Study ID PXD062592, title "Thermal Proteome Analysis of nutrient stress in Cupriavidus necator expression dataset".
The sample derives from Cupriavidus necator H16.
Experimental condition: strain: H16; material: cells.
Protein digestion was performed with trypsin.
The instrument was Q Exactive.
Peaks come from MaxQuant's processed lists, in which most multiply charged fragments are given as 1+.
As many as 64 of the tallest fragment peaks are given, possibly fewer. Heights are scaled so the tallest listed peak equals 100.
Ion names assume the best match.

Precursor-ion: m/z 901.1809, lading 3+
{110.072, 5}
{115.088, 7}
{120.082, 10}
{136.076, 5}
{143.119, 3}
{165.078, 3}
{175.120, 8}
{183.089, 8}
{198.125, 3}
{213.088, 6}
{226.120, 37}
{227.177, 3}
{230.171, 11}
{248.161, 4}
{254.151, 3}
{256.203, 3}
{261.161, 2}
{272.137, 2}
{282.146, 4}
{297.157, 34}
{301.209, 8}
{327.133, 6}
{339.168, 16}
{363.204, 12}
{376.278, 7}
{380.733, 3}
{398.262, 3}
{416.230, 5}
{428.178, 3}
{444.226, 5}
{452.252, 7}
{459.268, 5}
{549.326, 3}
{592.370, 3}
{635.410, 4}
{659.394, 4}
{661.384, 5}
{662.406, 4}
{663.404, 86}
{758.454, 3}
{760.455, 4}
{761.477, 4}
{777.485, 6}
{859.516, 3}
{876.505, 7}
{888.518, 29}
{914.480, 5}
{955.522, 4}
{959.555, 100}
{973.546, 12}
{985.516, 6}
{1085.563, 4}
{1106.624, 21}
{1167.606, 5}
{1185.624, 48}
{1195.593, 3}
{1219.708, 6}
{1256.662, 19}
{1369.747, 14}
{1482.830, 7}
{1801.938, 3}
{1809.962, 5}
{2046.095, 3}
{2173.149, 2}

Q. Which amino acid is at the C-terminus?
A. R, that is, arginine.

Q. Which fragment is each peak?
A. 120.082 is F immonium, 175.120 is y1, 198.125 is internal PQ-28, 213.088 is internal PD, 226.120 is internal PQ, 227.177 is internal LI, 230.171 is intact tag, 261.161 is internal FL, 272.137 is y2-17, 297.157 is internal APQ, 301.209 is b1, 327.133 is internal PDN, 363.204 is internal PPPA, 398.262 is b2, 428.178 is internal PDNT, 444.226 is internal PQAF, 459.268 is y4, 592.370 is b4, 635.410 is a5, 663.404 is b5, 758.454 is y7, 760.455 is b6, 888.518 is b7, 959.555 is b8, 973.546 is y9, 1106.624 is b9, 1167.606 is y11-18, 1185.624 is y11, 1219.708 is b10, 1256.662 is y12, 1369.747 is y13, 1482.830 is y14

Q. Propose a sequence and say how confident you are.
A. [TMT6plex]-APPPAPQAFLIIAPDNTVTVAVNR
Match probability: 95%
Competing matches: none